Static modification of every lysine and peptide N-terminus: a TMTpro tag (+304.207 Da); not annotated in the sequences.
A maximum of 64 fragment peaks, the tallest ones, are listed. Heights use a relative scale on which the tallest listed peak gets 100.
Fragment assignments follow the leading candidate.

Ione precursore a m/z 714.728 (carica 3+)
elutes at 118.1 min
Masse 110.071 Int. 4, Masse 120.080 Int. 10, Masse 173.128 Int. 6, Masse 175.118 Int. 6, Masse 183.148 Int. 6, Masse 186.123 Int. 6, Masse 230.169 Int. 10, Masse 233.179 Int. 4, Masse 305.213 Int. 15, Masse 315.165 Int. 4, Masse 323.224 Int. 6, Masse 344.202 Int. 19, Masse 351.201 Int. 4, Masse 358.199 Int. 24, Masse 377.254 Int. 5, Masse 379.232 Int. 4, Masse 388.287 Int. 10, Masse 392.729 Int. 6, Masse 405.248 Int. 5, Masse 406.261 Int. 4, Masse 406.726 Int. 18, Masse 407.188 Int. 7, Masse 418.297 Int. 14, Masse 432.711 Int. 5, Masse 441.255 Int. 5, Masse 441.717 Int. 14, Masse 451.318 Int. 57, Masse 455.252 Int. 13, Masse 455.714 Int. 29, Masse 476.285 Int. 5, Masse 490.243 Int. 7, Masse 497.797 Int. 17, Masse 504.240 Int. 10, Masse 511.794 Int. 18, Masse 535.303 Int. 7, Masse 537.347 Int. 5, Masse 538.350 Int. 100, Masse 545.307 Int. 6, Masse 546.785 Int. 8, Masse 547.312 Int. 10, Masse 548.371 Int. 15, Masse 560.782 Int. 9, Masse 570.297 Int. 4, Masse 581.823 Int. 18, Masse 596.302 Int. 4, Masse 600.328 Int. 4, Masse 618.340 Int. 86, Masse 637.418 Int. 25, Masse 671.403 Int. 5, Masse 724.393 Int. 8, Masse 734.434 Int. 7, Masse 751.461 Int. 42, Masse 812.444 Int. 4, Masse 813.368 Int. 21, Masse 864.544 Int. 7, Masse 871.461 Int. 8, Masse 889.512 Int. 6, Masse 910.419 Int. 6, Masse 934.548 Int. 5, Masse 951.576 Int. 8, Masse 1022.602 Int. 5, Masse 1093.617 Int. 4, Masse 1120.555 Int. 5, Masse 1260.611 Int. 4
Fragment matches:
| m/z | ion |
|---|---|
| 451.318 | y1 +K |
| 538.350 | y2 +S |
| 637.418 | y3 +V |
| 751.461 | y4 +N |
| 864.544 | y5 +L |
| 951.576 | y6 +S |
| 406.261 | b1 +T |
| 535.303 | b2 +E |
| 813.368 | b4 +T(+79.97)P |
| 910.419 | b5 +P |
| 1120.555 | b7 +PL |
| 734.434 | y4-NH3 |
| 934.548 | y6-NH3 |
| 618.340 | b3-H3PO4 |
| 812.444 | b5-H3PO4 |
| 1093.617 | b8-H3PO4 |
| 1260.611 | b9-H2O |
| 315.165 | int SLN |
| 379.232 | int PPLA |
| 405.248 | int PPPL |
| 476.285 | int PPPLA |
| 305.213 | tag ion |
Peptide: TET(+79.97)PPPLASLNVSK - 0.99
PTMs: phosphorylation on T3; Matched intensity: 52%; Cleavages seen: 11 of 13; Observed mass: 2141.162 Da; Residues the ladder does not order: T3-P4, P6-L7

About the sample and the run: Phosphoproteomics runs (pSer/pThr/pTyr) of TMT-labelled multiplexed samples, acquired in several TMT batches, each fractionated before LC-MS. TMT-labelled peptides enriched for phosphopeptides (pS/pT/pY), fractionated, analysed by LC-MS with a 180 min gradient. The proteins had been digested by trypsin. Ions fragmented via HCD.